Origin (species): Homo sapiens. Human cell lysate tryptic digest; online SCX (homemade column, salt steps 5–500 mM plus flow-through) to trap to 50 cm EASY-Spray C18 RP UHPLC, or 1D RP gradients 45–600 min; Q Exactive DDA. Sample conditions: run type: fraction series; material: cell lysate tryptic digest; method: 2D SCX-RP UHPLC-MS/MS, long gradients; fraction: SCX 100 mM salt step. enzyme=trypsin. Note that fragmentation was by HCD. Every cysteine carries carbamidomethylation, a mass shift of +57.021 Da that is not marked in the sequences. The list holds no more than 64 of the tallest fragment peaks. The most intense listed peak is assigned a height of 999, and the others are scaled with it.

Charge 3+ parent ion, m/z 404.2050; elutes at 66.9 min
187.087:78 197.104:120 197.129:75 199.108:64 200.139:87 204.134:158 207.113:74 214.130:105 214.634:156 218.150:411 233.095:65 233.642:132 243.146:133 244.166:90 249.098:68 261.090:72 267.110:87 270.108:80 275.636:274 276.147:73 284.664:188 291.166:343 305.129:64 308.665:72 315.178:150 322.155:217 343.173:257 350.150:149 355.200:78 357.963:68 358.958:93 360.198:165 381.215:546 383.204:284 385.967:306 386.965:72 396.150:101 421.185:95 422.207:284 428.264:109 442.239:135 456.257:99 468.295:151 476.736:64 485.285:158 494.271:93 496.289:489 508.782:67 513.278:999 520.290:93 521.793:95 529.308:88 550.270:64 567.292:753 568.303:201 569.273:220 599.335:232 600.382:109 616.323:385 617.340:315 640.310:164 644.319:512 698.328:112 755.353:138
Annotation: 218.150 y2 +AK | 381.215 y3 +Y | 567.292 y4 +W | 698.328 y5 +M | 755.353 y6 +G | 214.130 b2 +GR | 343.173 b3 +E | 456.257 b4 +I | 513.278 b5 +G | 644.319 b6 +M | 200.139 y2-H2O | 550.270 y4-NH3 | 275.636 y4-NH3^2 | 197.104 b2-NH3 | 315.178 a3 | 428.264 a4 | 485.285 a5 | 616.323 a6 | 421.185 int(WYA)
Match: GREIGMWYAK, probability 0.99
Mods: none
Formula: C55H83N15O14S
Mass error: -2.7 ppm
Backbone bonds with an ion: 7 of 9
Protein: ATP-dependent DNA/RNA helicase DHX36 (DHX36, Q9H2U1)
Location: 59-68
Species: Homo sapiens
Probable second peptide in the scan: LKPTMAFMSGK/3 at m/z 404.22, with 204.134 y2 | 291.166 y3 | 422.207 y4 | 569.273 y5 | 640.310 y6